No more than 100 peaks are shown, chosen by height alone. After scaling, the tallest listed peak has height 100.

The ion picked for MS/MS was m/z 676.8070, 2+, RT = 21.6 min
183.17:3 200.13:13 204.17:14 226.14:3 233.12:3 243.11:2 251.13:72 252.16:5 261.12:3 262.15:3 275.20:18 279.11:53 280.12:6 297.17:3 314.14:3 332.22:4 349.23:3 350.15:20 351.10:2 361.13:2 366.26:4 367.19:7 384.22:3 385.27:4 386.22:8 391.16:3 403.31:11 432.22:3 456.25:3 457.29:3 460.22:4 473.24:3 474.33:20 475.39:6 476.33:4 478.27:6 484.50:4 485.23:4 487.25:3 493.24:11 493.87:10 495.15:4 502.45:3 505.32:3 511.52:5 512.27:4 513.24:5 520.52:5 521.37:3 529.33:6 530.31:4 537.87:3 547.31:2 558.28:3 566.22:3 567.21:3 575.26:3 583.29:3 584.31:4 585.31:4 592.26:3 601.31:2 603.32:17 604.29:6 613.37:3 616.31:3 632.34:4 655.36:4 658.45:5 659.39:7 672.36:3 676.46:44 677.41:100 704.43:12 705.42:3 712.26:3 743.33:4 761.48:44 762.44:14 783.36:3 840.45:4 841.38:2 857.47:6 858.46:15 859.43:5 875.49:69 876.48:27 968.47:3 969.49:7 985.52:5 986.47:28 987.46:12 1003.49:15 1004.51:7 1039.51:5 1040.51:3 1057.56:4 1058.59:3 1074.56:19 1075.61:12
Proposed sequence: DYAQNGTEAQAGK
Est. probability: 0.99
Other contenders: none found
Mods: none
Elemental formula: C55H85N17O23
Matched intensity: 62%
Backbone bonds with an ion: 10 of 12
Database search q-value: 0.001
Neutral mass: 1351.599 Da
Fragment assignments: y2 at 204.17, a2 at 251.13, b2-18 at 261.12, y3 at 275.20, b2 at 279.11, b3-18 at 332.22, b3 at 350.15, b3 iso1 at 351.10, y4-18 at 385.27, y4-17 at 386.22, y4 at 403.31, y5-18 at 456.25, b4-18 at 460.22, y5 at 474.33, y5 iso1 at 475.39, b4 at 478.27, y10-18^2+ at 493.24, b5-17 at 575.26, y6-18 at 585.31, b5 at 592.26, y6 at 603.32, y6 iso1 at 604.29, b6-17 at 632.34, y7 at 704.43, y7 iso1 at 705.42, y8 at 761.48, y8 iso1 at 762.44, y9-18 at 857.47, y9-17 at 858.46, y9-17 iso1 at 859.43, y9 at 875.49, y9 iso1 at 876.48, y10-18 at 985.52, y10-17 at 986.47, y10-17 iso1 at 987.46, y10 at 1003.49, y10 iso1 at 1004.51, y11-17 at 1057.56, y11-17 iso1 at 1058.59, y11 at 1074.56, y11 iso1 at 1075.61

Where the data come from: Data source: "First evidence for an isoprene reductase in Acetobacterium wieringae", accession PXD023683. The sample: organism: enrichment culture (Acetobacterium wieringae and Comamonas sp.); material: cells; medium: H2/bicarbonate minimal medium; treatment: isoprene; time: 10 days. Proteins were subjected to digestion with trypsin. MS/MS on Orbitrap Fusion Lumos, fragmentation by HCD. Fragments were measured at unit resolution, so match them within 0.5 m/z.